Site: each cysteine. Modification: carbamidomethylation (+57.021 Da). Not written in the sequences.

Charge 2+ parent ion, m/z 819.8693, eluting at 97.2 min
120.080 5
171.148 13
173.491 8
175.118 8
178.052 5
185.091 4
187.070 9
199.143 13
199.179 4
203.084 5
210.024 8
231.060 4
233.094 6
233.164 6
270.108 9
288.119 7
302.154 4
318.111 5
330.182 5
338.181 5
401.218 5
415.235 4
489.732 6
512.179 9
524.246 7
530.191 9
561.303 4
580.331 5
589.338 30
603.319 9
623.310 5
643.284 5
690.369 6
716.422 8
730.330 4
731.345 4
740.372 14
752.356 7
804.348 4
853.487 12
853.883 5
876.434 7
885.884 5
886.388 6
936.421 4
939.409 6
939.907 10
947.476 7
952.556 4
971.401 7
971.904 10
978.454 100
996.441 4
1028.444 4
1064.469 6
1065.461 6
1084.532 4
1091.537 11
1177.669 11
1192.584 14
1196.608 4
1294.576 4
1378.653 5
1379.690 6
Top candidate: EMGETLPEEVGEYR
Confidence: very strong
Elemental formula: C69H107N17O27S; Calculated monoisotopic mass: 1637.7243 Da; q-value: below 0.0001; Precursor neutral mass: 1637.724 Da
Peak labels: 175.118 [y1+], 233.094 [a2+], 270.108 [internal-GET-H2O], 288.119 [internal-GET], 318.111 [b3+], 338.181 [y2+], 489.732 [y8++], 524.246 [y4+], 530.191 [b5-H2O+], 623.310 [y5+], 643.284 [b6-H2O+], 752.356 [y6+], 978.454 [y8+], 1091.537 [y9+], 1192.584 [y10+], 1378.653 [y12+]

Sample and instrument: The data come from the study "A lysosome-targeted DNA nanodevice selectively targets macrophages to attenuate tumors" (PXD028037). Species of origin: Mus musculus. Cleaved with trypsin. These are HCD spectra acquired on Orbitrap Fusion Lumos.